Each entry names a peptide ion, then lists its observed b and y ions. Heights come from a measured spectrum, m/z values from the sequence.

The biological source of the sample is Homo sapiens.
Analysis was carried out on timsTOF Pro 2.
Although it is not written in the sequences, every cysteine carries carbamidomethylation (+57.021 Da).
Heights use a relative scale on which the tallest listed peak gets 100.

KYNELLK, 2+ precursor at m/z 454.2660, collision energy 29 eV
(260.197, 100) <y2>
(779.430, 91) <y6>
(616.366, 64) <y5>
(502.324, 54) <y4>
(406.208, 44) <b3>
(535.251, 43) <b4>
(373.281, 42) <y3>
(761.419, 30) <b6>
(648.335, 24) <b5>
(292.166, 17) <b2>

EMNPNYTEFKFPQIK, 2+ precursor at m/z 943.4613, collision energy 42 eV
(485.308, 100) <y4>
(632.377, 55) <y5>
(760.472, 50) <y6>
(375.133, 38) <b3>
(907.540, 33) <y7>
(1414.737, 29) <y11>
(586.229, 26) <b5>
(1626.726, 20) <b13>
(1036.583, 19) <y8>
(1137.630, 17) <y9>
(1498.667, 9) <b12>
(1401.614, 8) <b11>
(1511.789, 8) <y12>

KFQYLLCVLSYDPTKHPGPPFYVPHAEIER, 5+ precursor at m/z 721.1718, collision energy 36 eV
(679.349, 100) <y11²⁺>
(814.413, 86) <b13²⁺>
(377.696, 81) <y6²⁺>
(851.437, 79) <y7>
(1094.053, 70) <y19²⁺>
(793.461, 69) <b6>
(804.912, 59) <y14²⁺>
(864.937, 56) <b14²⁺>
(680.377, 55) <b5>
(426.222, 47) <y7²⁺>
(567.293, 46) <b4>
(953.491, 41) <b7>
(1260.637, 40) <y10>
(617.325, 38) <y5>
(1454.743, 38) <y12>
(754.384, 32) <y6>
(477.249, 31) <b7²⁺>
(1036.539, 31) <y18²⁺>
(284.150, 30) <b4²⁺>
(404.229, 24) <b3>
(417.246, 24) <y3>
(727.875, 22) <y12²⁺>
(397.234, 21) <b6²⁺>
(1113.569, 21) <y9>
(1165.644, 21) <b9>
(1415.739, 21) <b11>
(557.288, 20) <y9²⁺>
(546.288, 10) <y4>
(950.505, 9) <y8>
(309.166, 9) <y5²⁺>
(756.386, 9) <y13²⁺>
(1052.560, 9) <b8>
(1608.817, 9) <y14>

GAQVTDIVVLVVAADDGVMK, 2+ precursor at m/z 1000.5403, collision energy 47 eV
(1004.508, 100) <y10>
(434.243, 85) <y4>
(784.420, 84) <b8>
(664.297, 52) <y6>
(905.440, 45) <y9>
(1117.592, 39) <y11>
(735.334, 18) <y7>
(549.270, 16) <y5>
(806.371, 16) <y8>

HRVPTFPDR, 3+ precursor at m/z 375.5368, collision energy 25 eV
(294.167, 100) <b2>
(387.199, 77) <y3>
(318.161, 68) <y5²⁺>
(591.336, 50) <b5>
(534.267, 28) <y4>
(393.236, 26) <b3>
(494.272, 26) <y8²⁺>
(831.436, 24) <y7>
(635.315, 13) <y5>

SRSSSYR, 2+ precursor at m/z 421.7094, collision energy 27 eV
(512.246, 100) <y4>
(425.214, 36) <y3>
(505.237, 22) <b5>
(244.140, 20) <b2>
(668.300, 18) <b6>
(755.379, 17) <y6>
(338.182, 14) <y2>
(599.278, 12) <y5>

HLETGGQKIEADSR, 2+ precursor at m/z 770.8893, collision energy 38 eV
(251.150, 100) <b2>
(380.193, 95) <b3>
(1279.628, 85) <b12>
(377.178, 71) <y3>
(481.241, 71) <b4>
(1290.628, 68) <y12>
(595.283, 56) <b6>
(1161.586, 35) <y11>
(1403.713, 24) <y13>
(262.151, 21) <y2>
(577.258, 16) <y5>

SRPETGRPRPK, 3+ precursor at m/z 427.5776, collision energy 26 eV
(519.296, 100) <y9²⁺>
(497.319, 35) <y4>
(470.770, 29) <y8²⁺>
(519.284, 29) <b9²⁺>
(406.248, 26) <y7²⁺>
(470.236, 23) <b4>
(400.267, 22) <y3>
(392.707, 21) <b7²⁺>
(571.283, 14) <b5>
(244.166, 11) <y2>
(628.305, 11) <b6>
(249.163, 10) <y4²⁺>
(653.421, 10) <y5>
(567.810, 9) <b10²⁺>
(784.406, 8) <b7>
(355.725, 7) <y6²⁺>
(286.145, 7) <b5²⁺>
(940.532, 6) <y8>
(244.140, 6) <b2>
(441.233, 4) <b8²⁺>
(341.193, 2) <b3>

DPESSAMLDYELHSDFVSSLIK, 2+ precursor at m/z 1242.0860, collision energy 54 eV
(547.345, 100) <y5>
(1238.488, 45) <b11>
(1374.726, 44) <y12>
(718.271, 41) <b7>
(995.541, 39) <y9>
(1652.817, 39) <y14>
(429.162, 37) <b4>
(793.482, 18) <y7>
(1245.684, 17) <y11>
(831.355, 15) <b8>
(260.197, 14) <y2>
(587.231, 14) <b6>
(946.382, 14) <b9>

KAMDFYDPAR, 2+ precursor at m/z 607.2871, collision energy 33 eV
(200.139, 100) <b2>
(343.209, 96) <y3>
(768.367, 75) <y6>
(756.339, 68) <b6>
(883.394, 61) <y7>
(446.207, 52) <b4>
(871.365, 52) <b7>
(458.236, 46) <y4>
(621.299, 45) <y5>
(331.180, 40) <b3>
(1014.435, 40) <y8>
(1085.472, 14) <y9>

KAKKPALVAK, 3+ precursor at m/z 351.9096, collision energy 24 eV
(598.392, 100) <y6>
(328.234, 85) <b3>
(430.302, 83) <y4>
(427.795, 48) <y8²⁺>
(501.340, 29) <y5>
(317.218, 19) <y3>
(456.329, 19) <b4>